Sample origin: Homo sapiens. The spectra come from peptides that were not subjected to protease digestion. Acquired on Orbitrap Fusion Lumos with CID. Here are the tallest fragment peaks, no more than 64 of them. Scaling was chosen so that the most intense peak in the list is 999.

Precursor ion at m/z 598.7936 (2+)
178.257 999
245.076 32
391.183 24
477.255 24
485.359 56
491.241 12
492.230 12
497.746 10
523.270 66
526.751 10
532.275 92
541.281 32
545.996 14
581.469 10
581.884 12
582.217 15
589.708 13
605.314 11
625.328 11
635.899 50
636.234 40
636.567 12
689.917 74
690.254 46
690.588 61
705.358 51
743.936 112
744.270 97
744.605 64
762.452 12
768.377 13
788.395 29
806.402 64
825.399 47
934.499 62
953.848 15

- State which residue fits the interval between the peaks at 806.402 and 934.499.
  The difference is 128.097, which corresponds to lysine (K), residue mass 128.095.

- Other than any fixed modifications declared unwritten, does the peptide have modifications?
  None.

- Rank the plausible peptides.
  AGDKGYLTKED
ID confidence: near certain

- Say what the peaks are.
  y2-H2O at 245.08 | y3 at 391.18 | y8++ at 477.26 | y4 at 492.23 | b10-H2O++ at 523.27 | b10++ at 532.28 | y5 at 605.31 | b7 at 705.36 | y6 at 768.38 | b8-H2O at 788.40 | b8 at 806.40 | y7 at 825.40 | b9 at 934.50

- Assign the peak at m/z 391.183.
  The ion at m/z 391.183 is y3, corresponding to the last 3 residues (KED), charge 1+.

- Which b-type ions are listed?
  b7, b8, b9 and b10.

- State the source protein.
  Protein S100-A10 (S100A10, P60903), residues 20 to 30.

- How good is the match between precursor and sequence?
  Theory gives m/z 598.7933; the error is then +0.5 ppm.